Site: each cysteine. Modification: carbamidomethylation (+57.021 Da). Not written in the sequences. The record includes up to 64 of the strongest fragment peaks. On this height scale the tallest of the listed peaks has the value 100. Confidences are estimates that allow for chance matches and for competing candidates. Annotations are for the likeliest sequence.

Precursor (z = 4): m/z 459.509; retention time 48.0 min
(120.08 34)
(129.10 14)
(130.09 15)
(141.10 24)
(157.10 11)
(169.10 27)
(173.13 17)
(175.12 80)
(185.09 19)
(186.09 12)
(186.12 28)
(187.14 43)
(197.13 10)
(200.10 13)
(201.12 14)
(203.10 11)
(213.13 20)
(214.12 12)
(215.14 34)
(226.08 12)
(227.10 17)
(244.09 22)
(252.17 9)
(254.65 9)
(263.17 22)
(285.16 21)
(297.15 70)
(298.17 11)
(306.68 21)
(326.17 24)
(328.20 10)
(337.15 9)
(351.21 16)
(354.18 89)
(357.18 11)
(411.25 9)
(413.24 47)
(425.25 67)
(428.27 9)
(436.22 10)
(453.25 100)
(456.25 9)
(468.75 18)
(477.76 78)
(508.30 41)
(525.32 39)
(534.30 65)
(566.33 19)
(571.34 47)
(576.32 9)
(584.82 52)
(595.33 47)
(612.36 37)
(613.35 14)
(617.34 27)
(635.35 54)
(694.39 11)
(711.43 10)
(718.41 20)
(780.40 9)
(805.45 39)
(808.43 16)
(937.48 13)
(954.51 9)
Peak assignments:
| m/z | ion |
|---|---|
| 129.10 | int(GV-CO) |
| 141.10 | a2 |
| 157.10 | int(GV) |
| 169.10 | b2 |
| 175.12 | y1 |
| 185.09 | int(SP) |
| 186.09 | int(QG) |
| 186.12 | int(NV-CO) |
| 187.14 | int(IT-CO) |
| 197.13 | int(IT-H2O) |
| 200.10 | int(AQ) |
| 203.10 | int(TT) |
| 214.12 | int(NV) |
| 215.14 | int(IT) |
| 226.08 | int(EN-H2O) |
| 244.09 | int(EN) |
| 254.65 | y4-NH3^2 |
| 263.17 | y4^2 |
| 285.16 | int(QGV) |
| 297.15 | b3 |
| 306.68 | y5^2 |
| 337.15 | b4-NH3 |
| 351.21 | int(PPR) |
| 354.18 | b4 |
| 357.18 | int(LEN) |
| 411.25 | y3-NH3 |
| 413.24 | y7^2 |
| 425.25 | a5 |
| 436.22 | b5-NH3 |
| 453.25 | b5 |
| 468.75 | y8-H2O^2 |
| 477.76 | y8^2 |
| 508.30 | y4-NH3 |
| 525.32 | y4 |
| 534.30 | y9^2 |
| 566.33 | b6 |
| 576.32 | y10-NH3^2 |
| 584.82 | y10^2 |
| 595.33 | y5-NH3 |
| 612.36 | y5 |
| 635.35 | y11^2 |
| 694.39 | y6-NH3 |
| 711.43 | y6 |
| 808.43 | y7-NH3 |
| 937.48 | y8-NH3 |
| 954.51 | y8 |
Call: PAQGVITTLENVSPPRR 99%
Mods: none; Molecular formula: C79H135N25O25; Monoisotopic mass: 1834.0061 Da; Intensity explained: 80%; Cleavages seen: 13 of 16; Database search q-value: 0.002; Protein: Fibronectin (Fn1, P11276); Location: 1893-1909; Protein's organism: Mus musculus; Order taken from the database: P1-A2, P14-R16

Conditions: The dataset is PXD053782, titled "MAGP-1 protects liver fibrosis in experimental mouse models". Sample origin: Mus musculus. Experimental condition: material: liver extracellular matrix scaffold; genotype: wild type (Mfap2+/+ littermate); treatment: carbon tetrachloride (CCl4) injection; time: 8 weeks of CCl4; extract: decellularized insoluble matrix, in-solution digest. Digest: trypsin. The fragmentation method was HCD, and the measurements were made on LTQ Orbitrap Elite.